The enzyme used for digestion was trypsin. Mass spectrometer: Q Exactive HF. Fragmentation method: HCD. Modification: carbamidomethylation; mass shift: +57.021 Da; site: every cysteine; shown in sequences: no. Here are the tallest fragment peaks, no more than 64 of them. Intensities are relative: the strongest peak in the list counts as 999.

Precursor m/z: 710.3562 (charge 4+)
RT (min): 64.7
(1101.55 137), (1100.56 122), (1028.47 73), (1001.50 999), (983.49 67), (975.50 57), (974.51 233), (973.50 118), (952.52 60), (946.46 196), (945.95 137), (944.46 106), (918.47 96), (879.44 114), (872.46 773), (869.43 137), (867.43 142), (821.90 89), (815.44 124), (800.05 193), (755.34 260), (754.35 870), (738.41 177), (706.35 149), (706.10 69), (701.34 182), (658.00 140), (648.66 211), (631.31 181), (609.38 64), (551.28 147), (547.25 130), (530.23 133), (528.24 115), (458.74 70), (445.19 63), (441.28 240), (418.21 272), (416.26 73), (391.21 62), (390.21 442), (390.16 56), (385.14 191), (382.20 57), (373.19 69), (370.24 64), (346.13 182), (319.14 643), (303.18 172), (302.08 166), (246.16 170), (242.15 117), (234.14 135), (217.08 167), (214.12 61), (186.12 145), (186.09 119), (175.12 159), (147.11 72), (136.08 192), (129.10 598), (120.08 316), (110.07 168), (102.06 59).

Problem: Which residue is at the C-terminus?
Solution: That is lysine (K).

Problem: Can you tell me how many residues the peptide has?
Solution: 26 residues.

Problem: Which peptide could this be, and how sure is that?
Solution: KAGLAPAEVDEDGKEINPHIPEYMSK
Certainty: 0.99

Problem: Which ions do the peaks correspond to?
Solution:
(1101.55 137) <y9>, (1100.56 122) <?>, (1028.47 73) <?>, (1001.50 999) <?>, (983.49 67) <?>, (975.50 57) <?>, (974.51 233) <?>, (973.50 118) <?>, (952.52 60) <b10>, (946.46 196) <?>, (945.95 137) <?>, (944.46 106) <?>, (918.47 96) <?>, (879.44 114) <y15²⁺>, (872.46 773) <?>, (869.43 137) <b17²⁺>, (867.43 142) <y7>, (821.90 89) <y14²⁺>, (815.44 124) <?>, (800.05 193) <y21³⁺>, (755.34 260) <?>, (754.35 870) <y6>, (738.41 177) <b8>, (706.35 149) <?>, (706.10 69) <precursor-NH3⁴⁺>, (701.34 182) <?>, (658.00 140) <b19³⁺>, (648.66 211) <?>, (631.31 181) <?>, (609.38 64) <b7>, (551.28 147) <y9²⁺>, (547.25 130) <?>, (530.23 133) <?>, (528.24 115) <y4>, (458.74 70) <?>, (445.19 63) <?>, (441.28 240) <b5>, (418.21 272) <?>, (416.26 73) <?>, (391.21 62) <?>, (390.21 442) <?>, (390.16 56) <internal-PEY>, (385.14 191) <?>, (382.20 57) <?>, (373.19 69) <?>, (370.24 64) <b4>, (346.13 182) <?>, (319.14 643) <?>, (303.18 172) <?>, (302.08 166) <?>, (246.16 170) <?>, (242.15 117) <internal-AGL>, (234.14 135) <y2>, (217.08 167) <?>, (214.12 61) <?>, (186.12 145) <?>, (186.09 119) <?>, (175.12 159) <?>, (147.11 72) <y1>, (136.08 192) <imm. Y>, (129.10 598) <y1-H2O>, (120.08 316) <b3-H2O²⁺>, (110.07 168) <imm. H>, (102.06 59) <imm. E>.

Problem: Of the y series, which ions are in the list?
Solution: y1, y2, y4, y6, y7, y9, y14, y15 and y21.